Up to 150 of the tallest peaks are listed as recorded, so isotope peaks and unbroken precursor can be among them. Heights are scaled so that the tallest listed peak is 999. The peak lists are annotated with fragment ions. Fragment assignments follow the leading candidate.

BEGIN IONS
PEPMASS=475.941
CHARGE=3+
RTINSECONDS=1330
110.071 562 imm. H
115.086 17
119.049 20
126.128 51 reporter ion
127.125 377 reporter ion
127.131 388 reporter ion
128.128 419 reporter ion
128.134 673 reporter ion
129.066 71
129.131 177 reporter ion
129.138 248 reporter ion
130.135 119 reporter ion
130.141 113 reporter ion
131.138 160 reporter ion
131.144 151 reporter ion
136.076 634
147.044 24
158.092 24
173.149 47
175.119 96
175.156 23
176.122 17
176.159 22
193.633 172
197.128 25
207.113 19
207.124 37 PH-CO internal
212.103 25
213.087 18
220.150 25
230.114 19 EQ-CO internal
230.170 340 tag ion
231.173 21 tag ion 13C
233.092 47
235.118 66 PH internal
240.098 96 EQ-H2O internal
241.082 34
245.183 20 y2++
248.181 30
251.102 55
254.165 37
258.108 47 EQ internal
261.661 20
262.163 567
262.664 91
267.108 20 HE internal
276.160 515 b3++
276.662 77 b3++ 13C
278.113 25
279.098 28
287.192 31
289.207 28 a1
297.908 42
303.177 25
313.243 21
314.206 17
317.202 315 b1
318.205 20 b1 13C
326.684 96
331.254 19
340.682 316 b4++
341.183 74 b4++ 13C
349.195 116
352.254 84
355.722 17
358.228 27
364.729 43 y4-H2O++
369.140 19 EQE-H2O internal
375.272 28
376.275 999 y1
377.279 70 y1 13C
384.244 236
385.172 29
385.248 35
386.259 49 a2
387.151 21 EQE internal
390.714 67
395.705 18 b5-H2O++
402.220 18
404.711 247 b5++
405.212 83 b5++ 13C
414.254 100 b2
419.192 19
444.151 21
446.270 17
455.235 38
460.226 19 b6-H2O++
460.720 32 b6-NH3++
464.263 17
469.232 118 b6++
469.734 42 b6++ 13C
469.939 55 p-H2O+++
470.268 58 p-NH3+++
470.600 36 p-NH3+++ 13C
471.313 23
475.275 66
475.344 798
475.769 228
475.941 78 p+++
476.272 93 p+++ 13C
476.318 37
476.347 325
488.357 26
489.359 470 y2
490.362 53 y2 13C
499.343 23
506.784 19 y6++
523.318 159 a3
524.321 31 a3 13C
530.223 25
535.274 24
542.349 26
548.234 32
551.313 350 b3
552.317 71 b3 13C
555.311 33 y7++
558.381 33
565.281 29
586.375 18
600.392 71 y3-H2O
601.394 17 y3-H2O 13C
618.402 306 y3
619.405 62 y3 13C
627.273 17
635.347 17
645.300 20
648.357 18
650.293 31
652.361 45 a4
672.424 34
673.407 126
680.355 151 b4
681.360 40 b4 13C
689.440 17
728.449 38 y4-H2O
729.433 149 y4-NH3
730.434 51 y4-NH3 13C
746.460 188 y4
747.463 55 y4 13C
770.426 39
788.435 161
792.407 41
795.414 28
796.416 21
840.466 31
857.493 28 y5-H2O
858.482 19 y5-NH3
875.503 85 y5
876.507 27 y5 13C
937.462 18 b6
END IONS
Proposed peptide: (tmt)-SPHEQEIK(tmt)
Match confidence: 0.99
Mods: a TMT 6/10/11-plex tag on the N-terminus and a TMT 6/10/11-plex tag on K8
Molecular formula: C57[13C]8H106N14[15N]2O19
Calculated mass: 1424.8029 Da
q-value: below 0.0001
Protein match: Ryanodine receptor 1 (Ryr1, E9PZQ0)
Protein positions: 2990-2997
Species: Mus musculus
Order not fixed by the main ion series: none

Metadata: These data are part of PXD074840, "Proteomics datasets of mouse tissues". Species: Mus musculus. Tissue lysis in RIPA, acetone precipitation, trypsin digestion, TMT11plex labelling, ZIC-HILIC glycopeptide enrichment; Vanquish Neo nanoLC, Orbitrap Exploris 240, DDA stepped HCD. The sample: strain: C57BL/6N; sex: male and female mixed in TMT set. Proteins were digested with trypsin. Spectra were recorded on Orbitrap Exploris 240 using HCD fragmentation.